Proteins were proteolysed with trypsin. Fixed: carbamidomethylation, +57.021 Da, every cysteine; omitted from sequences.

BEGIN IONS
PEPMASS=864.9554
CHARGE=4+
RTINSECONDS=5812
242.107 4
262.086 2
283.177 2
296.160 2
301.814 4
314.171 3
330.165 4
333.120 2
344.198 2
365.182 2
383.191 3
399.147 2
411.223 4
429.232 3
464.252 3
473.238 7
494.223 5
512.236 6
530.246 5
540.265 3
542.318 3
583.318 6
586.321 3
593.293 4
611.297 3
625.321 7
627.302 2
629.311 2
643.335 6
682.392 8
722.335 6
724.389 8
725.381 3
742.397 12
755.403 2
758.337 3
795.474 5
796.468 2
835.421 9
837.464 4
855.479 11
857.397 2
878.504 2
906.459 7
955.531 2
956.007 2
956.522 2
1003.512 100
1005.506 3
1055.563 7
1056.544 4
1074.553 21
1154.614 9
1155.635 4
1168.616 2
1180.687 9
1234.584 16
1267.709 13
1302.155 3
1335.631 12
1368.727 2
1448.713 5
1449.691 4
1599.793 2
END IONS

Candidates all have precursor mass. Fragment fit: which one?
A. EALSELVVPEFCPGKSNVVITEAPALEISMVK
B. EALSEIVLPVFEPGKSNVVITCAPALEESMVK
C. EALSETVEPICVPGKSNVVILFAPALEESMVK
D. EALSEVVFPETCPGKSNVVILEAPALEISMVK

B fits best.

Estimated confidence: near certain, 99%
Peak annotations: 1003.51: y9; 1074.55: y10; 1234.58: y11; 742.40: b7; 1335.63: y12; 855.48: b8; 835.42: y7; 724.39: b7-H2O; 473.24: PVFE internal; 625.32: b6-H2O; 906.46: y8; 643.34: b6; 512.24: b5-H2O; 722.34: y6; 583.32: PGKSNV internal; 530.25: b5; 1448.71: y13; 593.29: y5; 330.17: LSE internal; 1056.54: y10-H2O; 837.46: b8-H2O; 411.22: PALE internal; 464.25: y4; 383.19: b4-H2O; 540.27: PALEE internal; 429.23: SEIV internal; 314.17: b3; 296.16: b3-H2O; 333.12: TCA internal; 627.30: PALEES internal; 262.09: TC internal; 283.18: PGK internal; 955.53: b18^2+; 344.20: PVF internal